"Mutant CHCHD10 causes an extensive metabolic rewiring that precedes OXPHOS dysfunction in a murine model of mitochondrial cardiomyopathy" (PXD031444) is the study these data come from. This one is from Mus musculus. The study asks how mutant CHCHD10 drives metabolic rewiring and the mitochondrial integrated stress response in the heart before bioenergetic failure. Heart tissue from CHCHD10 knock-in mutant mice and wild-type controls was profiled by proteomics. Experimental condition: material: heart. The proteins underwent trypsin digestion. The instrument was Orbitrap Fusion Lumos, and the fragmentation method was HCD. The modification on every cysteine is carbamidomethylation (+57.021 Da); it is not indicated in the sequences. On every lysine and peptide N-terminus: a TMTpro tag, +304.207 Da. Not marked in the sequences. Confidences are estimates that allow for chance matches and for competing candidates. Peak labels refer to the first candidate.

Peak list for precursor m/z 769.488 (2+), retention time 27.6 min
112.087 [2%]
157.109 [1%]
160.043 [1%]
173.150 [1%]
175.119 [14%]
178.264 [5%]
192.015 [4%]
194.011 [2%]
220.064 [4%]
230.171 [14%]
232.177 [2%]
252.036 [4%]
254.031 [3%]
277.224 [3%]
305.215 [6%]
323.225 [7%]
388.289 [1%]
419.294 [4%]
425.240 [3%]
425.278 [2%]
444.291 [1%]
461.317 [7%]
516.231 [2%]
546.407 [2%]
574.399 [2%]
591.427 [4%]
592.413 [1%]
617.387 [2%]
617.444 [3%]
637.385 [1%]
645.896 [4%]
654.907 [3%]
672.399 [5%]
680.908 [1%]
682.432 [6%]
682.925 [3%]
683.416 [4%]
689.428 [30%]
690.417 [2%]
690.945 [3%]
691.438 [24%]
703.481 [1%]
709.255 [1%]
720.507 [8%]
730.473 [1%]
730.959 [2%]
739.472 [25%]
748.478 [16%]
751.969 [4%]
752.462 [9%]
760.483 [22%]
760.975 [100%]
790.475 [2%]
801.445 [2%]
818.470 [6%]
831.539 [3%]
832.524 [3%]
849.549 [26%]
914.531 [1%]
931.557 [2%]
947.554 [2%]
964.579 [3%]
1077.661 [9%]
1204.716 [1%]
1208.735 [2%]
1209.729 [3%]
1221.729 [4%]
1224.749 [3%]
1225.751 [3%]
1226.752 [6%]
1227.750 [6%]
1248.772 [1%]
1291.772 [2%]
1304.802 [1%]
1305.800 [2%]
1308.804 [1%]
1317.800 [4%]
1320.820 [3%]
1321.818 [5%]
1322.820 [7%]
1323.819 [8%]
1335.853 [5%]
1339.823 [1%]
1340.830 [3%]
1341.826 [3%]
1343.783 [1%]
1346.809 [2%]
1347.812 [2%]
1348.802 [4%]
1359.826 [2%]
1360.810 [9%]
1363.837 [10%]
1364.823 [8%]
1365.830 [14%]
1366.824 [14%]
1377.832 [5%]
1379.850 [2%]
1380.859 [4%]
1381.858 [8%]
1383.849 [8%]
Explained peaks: y1 175.119; y3 720.507; y4 849.549; y4(2+) 425.278; y5 964.579; y6 1077.661; b1 461.317; b2 574.399; b3 689.428; b4 818.470; b5 931.557; b6(2+) 682.432; y1-H2O 157.109; y3-NH3 703.481; y4-H2O 831.539; y4-NH3 832.524; y5-NH3 947.554; b3-NH3 672.399; b4-NH3 801.445; b5-NH3 914.531; a2 546.407; a4 790.475; p-H2O(2+) 760.483; p-NH3(2+) 760.975; immonium R-NH3 112.087; tag ion 305.215
Peptide: RLDELKR
Reliability: almost certain, 99%
PTMs: only the fixed ones | Chemical formula: C55[13C]14H122N16[15N]4O18 | Explained intensity: 44% | Bonds covered: 6 of 6 | Precursor neutral mass: 1536.961 Da